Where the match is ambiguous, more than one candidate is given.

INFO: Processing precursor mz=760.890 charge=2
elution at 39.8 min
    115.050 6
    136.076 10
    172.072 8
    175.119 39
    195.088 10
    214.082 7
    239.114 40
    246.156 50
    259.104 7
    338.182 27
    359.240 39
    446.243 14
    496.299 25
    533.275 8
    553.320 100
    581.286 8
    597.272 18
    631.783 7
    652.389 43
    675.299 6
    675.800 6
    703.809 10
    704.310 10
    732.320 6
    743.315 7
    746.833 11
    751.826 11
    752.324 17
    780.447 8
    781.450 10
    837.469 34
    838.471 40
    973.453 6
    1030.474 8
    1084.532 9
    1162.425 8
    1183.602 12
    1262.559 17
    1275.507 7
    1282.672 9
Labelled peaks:
446.243: y4
533.275: y5
1084.532: y10
1183.602: y11
1282.672: y12
239.114: b2
338.182: b3
136.076: imm(Y)
ID: THVVTTSYVSPAMK (fairly high, 90%)
Bonds covered: 5 of 13; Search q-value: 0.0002; Residues the ladder does not order: T1-H2, T5-V9, P11-K14

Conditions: Material from Phaffia rhodozyma was analysed. The study asks how the E3 ubiquitin ligase PTR1 regulates carotenoid, sterol and lipid metabolism in the astaxanthin-producing yeast Xanthophyllomyces dendrorhous. Ubiquitinated peptides from wild-type strain CBS 6938 cells were compared with those from a PTR1-disrupted mutant. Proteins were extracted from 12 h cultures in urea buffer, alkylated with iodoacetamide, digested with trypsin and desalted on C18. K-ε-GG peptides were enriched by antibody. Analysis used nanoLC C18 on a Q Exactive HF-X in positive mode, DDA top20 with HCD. Conditions of this sample: strain: CBS 6938; material: cells; time: 12 h culture; extract: K-ε-GG ubiquitin remnant peptide enrichment. The proteins were cleaved with trypsin. The fragmentation method was HCD, and the measurements were made on Q Exactive HF-X.